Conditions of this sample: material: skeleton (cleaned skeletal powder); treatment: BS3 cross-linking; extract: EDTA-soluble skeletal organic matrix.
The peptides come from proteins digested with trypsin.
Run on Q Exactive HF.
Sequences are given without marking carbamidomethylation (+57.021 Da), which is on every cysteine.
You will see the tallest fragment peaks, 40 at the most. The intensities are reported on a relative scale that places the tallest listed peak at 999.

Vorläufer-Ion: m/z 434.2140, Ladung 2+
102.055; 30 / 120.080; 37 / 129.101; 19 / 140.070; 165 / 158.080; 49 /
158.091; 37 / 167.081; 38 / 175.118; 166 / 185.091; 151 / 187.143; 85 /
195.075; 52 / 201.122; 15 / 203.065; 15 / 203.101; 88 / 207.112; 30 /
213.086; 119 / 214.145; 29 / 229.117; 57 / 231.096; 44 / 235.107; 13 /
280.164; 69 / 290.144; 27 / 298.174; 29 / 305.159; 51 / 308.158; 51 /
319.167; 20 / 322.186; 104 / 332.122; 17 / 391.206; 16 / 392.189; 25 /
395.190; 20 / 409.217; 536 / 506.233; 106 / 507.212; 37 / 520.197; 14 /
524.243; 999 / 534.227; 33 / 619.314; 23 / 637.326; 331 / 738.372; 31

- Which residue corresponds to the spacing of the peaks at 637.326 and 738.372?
  The spacing comes out at 101.046. That corresponds to threonine (T), residue mass 101.048.

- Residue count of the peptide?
  7 residues in total.

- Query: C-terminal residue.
  R, that is, arginine.

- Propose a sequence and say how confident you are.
  ETIDSFR
Confidence: high, 99%

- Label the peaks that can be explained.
  524.24  y4+
409.22  y3+
637.33  y5+
175.12  y1+
213.09  b2-H2O+
506.23  y4-H2O+
322.19  y2+
203.10  a2+
229.12  internal ID
305.16  y2-NH3+
231.10  b2+
120.08  F immonium
158.09  y1-NH3+
507.21  y4-NH3+
738.37  y6+
102.06  a1+
207.11  internal SF-CO
392.19  y3-NH3+
619.31  y5-H2O+
319.17  y5++
391.21  y3-H2O+
201.12  internal ID-CO
203.07  internal DS
235.11  internal SF

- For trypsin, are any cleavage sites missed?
  Missed cleavages: none.

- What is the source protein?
  Uncharacterized protein (AWC38_SpisGene18357, A0A2B4RG31), residues 23 to 29.

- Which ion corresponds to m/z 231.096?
  The peak at m/z 231.096 is assigned to b2+, which represents the first 2 residues (ET), charge 1+.